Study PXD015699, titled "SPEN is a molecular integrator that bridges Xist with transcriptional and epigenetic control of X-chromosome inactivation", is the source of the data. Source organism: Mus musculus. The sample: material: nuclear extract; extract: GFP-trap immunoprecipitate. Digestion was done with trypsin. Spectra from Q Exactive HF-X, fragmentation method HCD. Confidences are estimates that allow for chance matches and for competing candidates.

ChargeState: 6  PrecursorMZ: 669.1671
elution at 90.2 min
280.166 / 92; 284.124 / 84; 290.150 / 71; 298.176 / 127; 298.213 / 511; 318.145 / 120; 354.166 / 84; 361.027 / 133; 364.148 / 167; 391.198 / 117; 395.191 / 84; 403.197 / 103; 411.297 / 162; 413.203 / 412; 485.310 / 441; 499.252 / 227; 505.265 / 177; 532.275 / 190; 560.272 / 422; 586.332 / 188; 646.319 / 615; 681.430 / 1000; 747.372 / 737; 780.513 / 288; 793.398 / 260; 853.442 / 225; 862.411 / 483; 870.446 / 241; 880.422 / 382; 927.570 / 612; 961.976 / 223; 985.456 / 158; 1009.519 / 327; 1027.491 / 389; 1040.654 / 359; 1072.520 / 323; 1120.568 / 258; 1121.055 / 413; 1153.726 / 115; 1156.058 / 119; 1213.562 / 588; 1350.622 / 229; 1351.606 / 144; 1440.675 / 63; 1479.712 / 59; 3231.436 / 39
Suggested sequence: KDPSAFFSFPVTDFIAPGYSMIIKHPMDFSTMKEK, highly likely
Chemical formula: C187H277N41O51S3; Backbone bonds with an ion: 12 of 34; Protein: Bromodomain-containing protein 7 (Brd7, O88665); Protein's organism: Mus musculus; Neutral mass: 4008.959 Da; Order not shown by the fragments: K1-A5, P10-I15, P17-Y19, S20-K24, P26-M27, F29-K35
Peaks accounted for: 870.446 (y(7)), 985.456 (y(8)), 1213.562 (y(10)), 1350.622 (y(11)), 961.976 (y(16) 2+), 1120.568 (y(19) 2+), 747.372 (y(19) 3+), 1156.058 (y(20) 2+), 499.252 (b(5)), 646.319 (b(6)), 793.398 (b(7)), 880.422 (b(8)), 1027.491 (b(9)), 862.411 (b(8)-H2O), 280.166 (int(PVT-H2O)), 298.176 (int(PVT)), 318.145 (int(PGY)), 364.148 (int(TDF)), 403.197 (int(PSAF)), 413.203 (int(PVTD)), 560.272 (int(PVTDF))